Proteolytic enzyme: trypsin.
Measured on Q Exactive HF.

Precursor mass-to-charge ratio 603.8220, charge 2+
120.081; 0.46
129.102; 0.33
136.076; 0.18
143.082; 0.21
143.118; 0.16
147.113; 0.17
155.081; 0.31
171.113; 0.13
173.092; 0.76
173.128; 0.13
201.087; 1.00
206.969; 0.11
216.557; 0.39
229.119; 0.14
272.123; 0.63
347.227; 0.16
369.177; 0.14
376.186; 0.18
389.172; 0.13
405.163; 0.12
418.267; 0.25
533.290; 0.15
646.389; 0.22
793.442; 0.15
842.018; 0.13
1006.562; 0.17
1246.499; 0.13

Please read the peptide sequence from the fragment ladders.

Taking the precursor at m/z 603.8220 with its charge of 2+, we get a neutral mass of 1205.629 Da.

Beginning at water plus a proton (19.018), read the y ions from the C-terminus:
y1 147.113: +128.095 = K
y3 347.227: +200.114 = maybe L/I + S, or T + V; order not shown
y4 418.267: +71.040 = A
y5 533.290: +115.023 = D
y6 646.389: +113.099 = L/I
y7 793.442: +147.053 = F
y? 1006.562: +213.120 = maybe G + R, or N + V; order not shown
Spacing between the final y ion and MH+: 200.07 = maybe A + E, or C + P; order not shown

b ladder as read from the N-terminus, with a proton (1.007) as the base:
b2 201.087: +200.080 = maybe A + E, or C + P; order not shown
b3 272.123: +71.036 = A

From b 272.123, y 793.442 and the neutral mass: 142.08 = tentatively A + A

The steps fix [gap 200.080]A[gap 142.08]FLDA[gap 200.114]K, where a mass stands for residues that they leave open. Read L as L or I.

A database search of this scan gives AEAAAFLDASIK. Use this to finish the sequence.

AE accounts for the 200.080 gap (calc. 200.080).
AA accounts for the 142.08 gap (calc. 142.074).
SI accounts for the 200.114 gap (calc. 200.116).
Calculated mass 1205.629 Da; observed 1205.629 Da.

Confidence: confident, 99%
Explained peaks:
imm F: 120.08
y1-18: 129.10
AA internal: 143.08
y1: 147.11
a2: 173.09
b2: 201.09
LD internal: 229.12
b3: 272.12
y3: 347.23
FLD internal: 376.19
y4: 418.27
y5: 533.29
y6: 646.39
y7: 793.44
y10: 1006.56